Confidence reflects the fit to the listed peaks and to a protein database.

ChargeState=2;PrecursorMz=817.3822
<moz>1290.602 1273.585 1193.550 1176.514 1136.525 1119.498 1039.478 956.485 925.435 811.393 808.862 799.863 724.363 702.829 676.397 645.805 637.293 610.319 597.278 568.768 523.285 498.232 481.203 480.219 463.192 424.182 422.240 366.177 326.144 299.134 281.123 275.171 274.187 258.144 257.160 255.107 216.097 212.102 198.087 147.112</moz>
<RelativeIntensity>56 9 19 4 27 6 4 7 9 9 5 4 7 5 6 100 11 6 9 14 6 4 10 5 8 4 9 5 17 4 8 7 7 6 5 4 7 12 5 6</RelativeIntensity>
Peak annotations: 147.112 (y1), 198.087 (int. TN-H2O), 212.102 (b3-H2O), 216.097 (int. TN), 257.160 (y2-H2O), 258.144 (y2-NH3), 275.171 (y2), 326.144 (b4-H2O), 366.177 (int. NPGP), 422.240 (y3), 424.182 (b5-NH3), 480.219 (b6-H2O), 481.203 (b6-NH3), 498.232 (b6), 523.285 (y4), 568.768 (y10++), 597.278 (y11++), 610.319 (y5), 637.293 (y12-NH3++), 645.805 (y12++), 702.829 (y13++), 724.363 (y6), 808.862 (prec-NH3++), 811.393 (y7), 925.435 (y8), 1039.478 (y9), 1119.498 (y10-NH3), 1136.525 (y10), 1176.514 (y11-NH3), 1193.550 (y11), 1273.585 (y12-NH3), 1290.602 (y12)
Peptide call: AGTNPGPNNSNSTFQK
Probability: 99%
Modifications: none
Formula: C67H104N22O26
Monoisotopic mass: 1632.7492 Da
Bonds covered: 13 of 15
From protein: Mitochondrial fission regulator 2 (Bclaf1, A0A0G2K1G0)
Position in protein: 819-834
Species: Rattus norvegicus
Precursor neutral mass: 1632.750 Da
Stretches of unproven order: A1-T3

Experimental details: Organism(s): Rattus norvegicus. Sample conditions: material: beta cell line (insulinoma cells); extract: anti-FLAG co-immunoprecipitate, on-bead tryptic digest. Protease used: trypsin. The instrument in this experiment was Q Exactive; ions were fragmented by HCD.